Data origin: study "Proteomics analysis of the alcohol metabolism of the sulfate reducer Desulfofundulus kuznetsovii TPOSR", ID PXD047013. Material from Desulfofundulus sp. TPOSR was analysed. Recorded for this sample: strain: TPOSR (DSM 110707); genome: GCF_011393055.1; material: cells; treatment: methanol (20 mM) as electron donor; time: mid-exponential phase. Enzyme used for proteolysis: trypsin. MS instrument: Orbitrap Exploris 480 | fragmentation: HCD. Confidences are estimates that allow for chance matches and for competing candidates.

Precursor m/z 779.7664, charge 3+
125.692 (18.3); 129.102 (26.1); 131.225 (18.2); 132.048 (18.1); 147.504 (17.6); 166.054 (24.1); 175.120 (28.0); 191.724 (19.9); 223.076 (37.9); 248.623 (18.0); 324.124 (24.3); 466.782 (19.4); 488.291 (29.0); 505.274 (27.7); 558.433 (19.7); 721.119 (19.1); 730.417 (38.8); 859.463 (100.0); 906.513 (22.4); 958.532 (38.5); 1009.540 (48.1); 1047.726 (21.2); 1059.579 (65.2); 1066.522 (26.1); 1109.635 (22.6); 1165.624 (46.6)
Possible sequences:
#1 GVPLRDLEEVGLTVEELEAIR (prob. 90%)
Formula: C102H173N27O35
Calculated mass: 2336.2587 Da
Share of listed intensity explained: 56%
Neutral mass: 2336.277 Da
Cleavage: one end was not made by the enzyme
Stretches of unproven order: G1-E9, V10-G11, E16-L17, E18-I20
Peak assignments: 859.463: y7; 1059.579: y9; 1009.540: b9; 1165.624: b11; 730.417: y6; 958.532: y8; 488.291: y4; 175.120: y1; 505.274: b9++; 129.102: a2